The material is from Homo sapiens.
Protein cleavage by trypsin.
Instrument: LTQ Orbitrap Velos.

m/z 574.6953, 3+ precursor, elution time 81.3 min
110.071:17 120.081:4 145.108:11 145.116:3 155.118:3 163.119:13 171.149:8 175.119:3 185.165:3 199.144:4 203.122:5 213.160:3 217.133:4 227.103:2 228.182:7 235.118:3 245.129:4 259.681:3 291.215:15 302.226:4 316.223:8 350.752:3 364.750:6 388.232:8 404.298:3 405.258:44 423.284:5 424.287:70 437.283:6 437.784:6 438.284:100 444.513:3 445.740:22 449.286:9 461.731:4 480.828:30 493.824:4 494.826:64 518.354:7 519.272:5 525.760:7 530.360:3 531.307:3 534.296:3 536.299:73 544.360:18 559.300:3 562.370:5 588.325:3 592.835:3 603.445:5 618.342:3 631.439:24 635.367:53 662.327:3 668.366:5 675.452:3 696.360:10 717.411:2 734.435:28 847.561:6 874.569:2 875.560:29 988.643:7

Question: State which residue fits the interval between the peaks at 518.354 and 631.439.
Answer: Taking the difference yields 113.085, in agreement with leucine or isoleucine (L/I), residue mass 113.084.

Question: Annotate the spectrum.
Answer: 120.081: immonium F, 145.108: tag ion, 171.149: internal-VV-CO, 185.165: internal-IV-CO, 199.144: internal-VV, 213.160: internal-IV, 217.133: internal-PF-CO, 245.129: internal-PF, 259.681: b2++, 291.215: y1, 316.223: b3++, 364.750: b4++, 388.232: y2-NH3, 405.258: y2, 438.284: b5++, 494.826: b6++, 518.354: b2, 519.272: y3-NH3, 536.299: y3, 544.360: b7++, 603.445: a3, 618.342: y4-NH3, 631.439: b3, 635.367: y4, 717.411: y5-NH3, 734.435: y5, 847.561: a5, 875.560: b5, 988.643: b6

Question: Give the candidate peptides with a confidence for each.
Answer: (+144.10)-TK(+144.10)LPFIVVMNK(+144.10)
Assignment confidence: 99%

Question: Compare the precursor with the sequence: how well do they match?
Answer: The m/z should be 574.6952 in theory, so the error is +0.1 ppm.

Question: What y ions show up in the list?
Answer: y1, y2, y3, y4 and y5.